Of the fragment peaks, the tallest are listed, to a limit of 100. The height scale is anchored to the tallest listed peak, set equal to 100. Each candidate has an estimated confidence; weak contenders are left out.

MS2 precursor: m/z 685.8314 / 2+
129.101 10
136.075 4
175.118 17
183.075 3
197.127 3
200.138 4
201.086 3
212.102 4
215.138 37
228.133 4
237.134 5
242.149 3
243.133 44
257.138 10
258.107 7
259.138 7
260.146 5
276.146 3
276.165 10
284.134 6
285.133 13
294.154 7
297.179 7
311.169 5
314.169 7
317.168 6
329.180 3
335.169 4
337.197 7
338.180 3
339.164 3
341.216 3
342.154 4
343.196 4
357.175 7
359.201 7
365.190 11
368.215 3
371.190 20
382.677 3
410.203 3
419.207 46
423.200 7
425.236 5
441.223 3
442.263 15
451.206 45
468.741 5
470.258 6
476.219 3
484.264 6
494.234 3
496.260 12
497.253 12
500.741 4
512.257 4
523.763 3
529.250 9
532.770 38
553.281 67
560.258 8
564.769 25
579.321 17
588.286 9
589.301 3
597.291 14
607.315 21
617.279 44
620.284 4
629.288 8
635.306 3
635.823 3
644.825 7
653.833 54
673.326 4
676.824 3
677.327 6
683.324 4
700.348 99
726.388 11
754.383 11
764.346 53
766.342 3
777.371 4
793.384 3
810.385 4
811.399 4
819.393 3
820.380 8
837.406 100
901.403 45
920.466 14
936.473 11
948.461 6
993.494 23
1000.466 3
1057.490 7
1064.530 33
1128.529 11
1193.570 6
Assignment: LEAGVHFGHM(+15.99)TR
Posterior probability: 99%
Could also be: nothing close
Monoisotopic mass: 1369.6561 Da
Precursor neutral mass: 1369.648 Da
Fragment matches:
y1: 175.118
y2: 276.165
y3: 423.200
y4: 560.258
y5: 617.279
y6: 764.346
y6++: 382.677
y7: 901.403
y7++: 451.206
y8: 1000.466
y8++: 500.741
y9: 1057.490
y9++: 529.250
y10: 1128.529
y10++: 564.769
y11++: 629.288
b2: 243.133
b3: 314.169
b4: 371.190
b5: 470.258
b6: 607.315
b7: 754.383
b8: 811.399
b9: 948.461
y2-NH3: 259.138
y3-CH4SO: 359.201
y4-CH4SO: 496.260
y5-CH4SO: 553.281
y6-CH4SO: 700.348
y7-CH4SO: 837.406
y7-CH4SO++: 419.207
y8-CH4SO: 936.473
y8-CH4SO++: 468.741
y9-CH4SO: 993.494
y9-CH4SO++: 497.253
y10-CH4SO: 1064.530
y10-CH4SO++: 532.770
y11-CH4SO: 1193.570
y11-CH4SO++: 597.291
y11-H2O++: 620.284
b6-H2O: 589.301
a2: 215.138
a4: 343.196
a5: 442.263
a6: 579.321
a7: 726.388
a9: 920.466
p-CH4SO++: 653.833
p-H2O++: 676.824
internal AGV: 228.133
internal EAG: 258.107
internal GVH: 294.154
internal HFG: 342.154
internal EAGV: 357.175
internal AGVH: 365.190
internal GVHF: 441.223

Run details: Sample from Flavobacterium johnsoniae UW101. The sample: strain: UW101; material: soluble fraction; extract: SDS-PAGE gel bands, trypsin digest. Digestion protease: trypsin. Spectrometer: Orbitrap Fusion Lumos.